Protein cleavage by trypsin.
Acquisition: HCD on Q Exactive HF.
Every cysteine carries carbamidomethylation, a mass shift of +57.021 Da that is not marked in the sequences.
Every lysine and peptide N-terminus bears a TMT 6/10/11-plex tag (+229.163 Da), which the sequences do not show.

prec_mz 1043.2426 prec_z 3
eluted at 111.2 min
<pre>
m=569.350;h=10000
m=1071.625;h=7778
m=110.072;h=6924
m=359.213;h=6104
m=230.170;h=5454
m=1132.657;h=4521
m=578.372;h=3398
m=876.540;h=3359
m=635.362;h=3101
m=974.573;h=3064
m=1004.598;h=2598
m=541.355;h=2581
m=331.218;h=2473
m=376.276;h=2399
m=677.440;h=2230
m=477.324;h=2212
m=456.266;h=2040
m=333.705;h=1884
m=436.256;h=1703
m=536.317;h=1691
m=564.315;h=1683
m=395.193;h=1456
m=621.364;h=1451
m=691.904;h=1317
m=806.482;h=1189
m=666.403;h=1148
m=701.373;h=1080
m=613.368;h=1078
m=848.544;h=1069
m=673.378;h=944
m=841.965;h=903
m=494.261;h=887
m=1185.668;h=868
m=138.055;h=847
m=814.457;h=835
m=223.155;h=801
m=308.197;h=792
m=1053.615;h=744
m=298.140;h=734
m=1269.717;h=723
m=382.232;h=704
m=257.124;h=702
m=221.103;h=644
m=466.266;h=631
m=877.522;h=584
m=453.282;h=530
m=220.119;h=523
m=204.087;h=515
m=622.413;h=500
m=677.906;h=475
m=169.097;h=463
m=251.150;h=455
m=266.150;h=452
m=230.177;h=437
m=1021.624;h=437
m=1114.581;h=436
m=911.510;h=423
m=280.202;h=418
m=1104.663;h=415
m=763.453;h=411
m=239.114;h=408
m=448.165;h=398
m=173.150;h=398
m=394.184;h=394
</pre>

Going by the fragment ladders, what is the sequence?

In neutral form, the 3+ precursor at m/z 1043.2426 has a mass of 3126.706 Da.

In the y series, reading runs from the C-terminus and begins at water plus a proton (19.018):
y1 376.276: +357.258 = K(+229.16)
y2 477.324: +101.048 = T
y3 578.372: +101.048 = T
y4 677.440: +99.068 = V
y5 806.482: +129.042 = E
y6 877.522: +71.040 = A
y7 974.573: +97.051 = P
y8 1071.625: +97.052 = P
y9 1185.668: +114.043 = N
From the last y ion to the whole peptide (MH+): 1942.05 = an unassigned stretch

From the N-terminus, the b series, with one proton (1.007) as its origin:
b1 359.213: +358.206 = E with the terminal +229.16
b2 456.266: +97.053 = P
b3 569.350: +113.084 = L/I
b4 666.403: +97.053 = P
b5 763.453: +97.050 = P
b6 876.540: +113.087 = L/I
b7 1004.598: +128.058 = Q
b8 1132.657: +128.059 = Q
b9 1269.717: +137.060 = H

From b 1269.717, y 1185.668 and the neutral mass: 673.34 = an unassigned stretch

These singly charged ions give only part of the sequence: EPLPPLQQH<gap 673.34>NPPAEVTTK. Each L may be isoleucine.

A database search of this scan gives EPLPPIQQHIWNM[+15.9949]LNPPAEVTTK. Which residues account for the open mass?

IWNM[+15.9949]L accounts for the 673.34 gap (calc. 673.326).
Its calculated mass is 3126.694 Da, and the precursor gives 3126.706.

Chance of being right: 99%
Interpreted peaks: 569.350 (b3); 1071.625 (y8); 110.072 (Imm-H); 359.213 (b1); 230.170 (whole tag); 1132.657 (b8); 578.372 (y3); 876.540 (b6); 635.362 (b9++); 974.573 (y7); 1004.598 (b7); 541.355 (a3); 331.218 (a1); 376.276 (y1); 677.440 (y4); 477.324 (y2); 456.266 (b2); 436.256 (PPIQ internal); 536.317 (y8++); 564.315 (PPIQQ internal); 395.193 (PPAE internal); 691.904 (b10++); 806.482 (y5); 666.403 (b4); 701.373 (PPIQQH internal); 848.544 (a6); 841.965 (b12++); 494.261 (PPAEV internal); 1185.668 (y9); 223.155 (HI-CO internal); 308.197 (PLP internal); 1053.615 (y8-H2O); 298.140 (PAE internal); 1269.717 (b9); 257.124 (QQ internal); 877.522 (y6); 169.097 (PA internal); 251.150 (HI internal); 266.150 (PPA internal); 1104.663 (a8); 763.453 (b5); 448.165 (WNM[+15.9949] internal); 394.184 (QQH internal)